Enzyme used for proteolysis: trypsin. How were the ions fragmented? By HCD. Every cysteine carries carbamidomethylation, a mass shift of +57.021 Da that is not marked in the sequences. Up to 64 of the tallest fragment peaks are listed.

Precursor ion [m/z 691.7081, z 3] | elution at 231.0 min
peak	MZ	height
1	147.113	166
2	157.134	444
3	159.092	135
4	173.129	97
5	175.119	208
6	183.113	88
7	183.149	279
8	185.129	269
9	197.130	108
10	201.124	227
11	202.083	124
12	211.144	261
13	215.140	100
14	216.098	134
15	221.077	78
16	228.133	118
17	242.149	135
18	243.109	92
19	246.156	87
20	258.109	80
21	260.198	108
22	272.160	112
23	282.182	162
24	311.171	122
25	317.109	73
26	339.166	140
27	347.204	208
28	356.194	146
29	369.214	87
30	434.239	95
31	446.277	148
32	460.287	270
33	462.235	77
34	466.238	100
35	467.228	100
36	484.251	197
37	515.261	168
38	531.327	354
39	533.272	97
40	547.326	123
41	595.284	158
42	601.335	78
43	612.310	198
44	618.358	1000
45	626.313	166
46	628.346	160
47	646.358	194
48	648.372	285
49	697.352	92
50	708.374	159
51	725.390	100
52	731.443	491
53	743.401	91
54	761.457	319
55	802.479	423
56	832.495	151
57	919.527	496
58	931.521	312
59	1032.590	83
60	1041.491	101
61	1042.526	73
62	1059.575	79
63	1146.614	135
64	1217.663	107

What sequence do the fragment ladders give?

The uncharged mass of the precursor at m/z 691.7081 (3+) is 2072.102 Da.

We read the y series from the C-terminus, starting from water plus a proton (19.018):
y1 147.113: +128.095 = K
y2 260.198: +113.085 = L/I
y3 446.277: +186.079 = W
y4 547.326: +101.049 = T
y5 648.372: +101.046 = T
y6 761.457: +113.085 = L/I
y7 832.495: +71.038 = A
y8 919.527: +87.032 = S
From the end of the y ladder to the whole peptide (MH+): 1153.58 = a gap, not read here

b series (read from the N-terminus; start 1.007, a proton):
b2 243.109: +242.102 = a mass that would fit N + Q
b3 356.194: +113.085 = L/I
b4 484.251: +128.057 = Q
b5 612.310: +128.059 = Q
b6 725.390: +113.080 = L/I
b? 1041.491: +316.101 = a gap, not read here

From b 1041.491, y 919.527 and the neutral mass: 113.10 = L/I

Combined: (242.102 Da)LQQL(316.101 Da)LSALTTWLK. These steps give only the mass of each gap. Mass does not tell L from I, so L stands for either.

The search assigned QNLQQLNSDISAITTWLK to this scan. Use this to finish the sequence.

242.102 = QN (calculated 242.102)
316.101 = NSD (calculated 316.102)
Total: 2072.090 Da calculated, 2072.102 Da from the precursor.

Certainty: 0.99
Peak assignments: y8+ at 919.527, y6+ at 761.457, y5+ at 648.372, b5+ at 612.310, b4+ at 484.251, y1+ at 147.113, b6-NH3+ at 708.374, b5-NH3+ at 595.284, y7+ at 832.495, y3+ at 446.277, b3+ at 356.194, b3-NH3+ at 339.166, immonium W at 159.092, y4+ at 547.326, int. ISA at 272.160, y2+ at 260.198, b9+ at 1041.491, b4-NH3+ at 467.228, b4-H2O+ at 466.238, b6+ at 725.390, b2+ at 243.109, int. NSD at 317.109